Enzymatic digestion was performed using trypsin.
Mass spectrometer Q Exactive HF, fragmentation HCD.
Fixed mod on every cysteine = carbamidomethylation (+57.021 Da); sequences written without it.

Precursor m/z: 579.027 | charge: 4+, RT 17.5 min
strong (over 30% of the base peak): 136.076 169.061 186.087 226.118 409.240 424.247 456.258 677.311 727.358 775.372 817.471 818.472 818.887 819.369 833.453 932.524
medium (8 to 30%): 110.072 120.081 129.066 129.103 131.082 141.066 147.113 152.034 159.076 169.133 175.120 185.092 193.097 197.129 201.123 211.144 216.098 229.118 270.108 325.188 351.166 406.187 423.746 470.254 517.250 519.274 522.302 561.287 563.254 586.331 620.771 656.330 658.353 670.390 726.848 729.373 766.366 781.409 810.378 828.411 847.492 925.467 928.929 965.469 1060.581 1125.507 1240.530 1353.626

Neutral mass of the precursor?
2312.079 Da [(m/z − 1.00728) × 4].

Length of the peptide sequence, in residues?
The peptide is 21 residues long.

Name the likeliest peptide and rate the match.
GQISAGYSPVLDCHTAHIACR
ID confidence: very high

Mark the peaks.
110.072 [immonium H]; 129.066 [int AG]; 131.082 [int SA-CO]; 136.076 [immonium Y]; 141.066 [int SA-H2O]; 159.076 [int SA]; 169.061 [b2-NH3]; 169.133 [int PV-CO]; 175.120 [y1]; 185.092 [int SP]; 186.087 [b2]; 197.129 [int PV]; 201.123 [int IS]; 216.098 [int SAG]; 229.118 [int LD]; 406.187 [y3]; 517.250 [y13 3+]; 519.274 [y4]; 563.254 [y9 2+]; 620.771 [y10 2+]; 656.330 [y5]; 677.311 [y11 2+]; 726.848 [y12 2+]; 727.358 [y6]; 766.366 [y13-H2O 2+]; 775.372 [y13 2+]; 810.378 [y14-NH3 2+]; 818.887 [y14 2+]; 828.411 [y7]; 928.929 [y16 2+]; 965.469 [y8]; 1125.507 [y9]; 1240.530 [y10]; 1353.626 [y11]

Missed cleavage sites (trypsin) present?
None present.

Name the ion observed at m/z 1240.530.
The signal at m/z 1240.530 is annotated y10: the last 10 residues (DCHTAHIACR), charge 1+.

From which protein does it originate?
Elongation factor 1-alpha (TEF1, P02994), residues 349 to 369.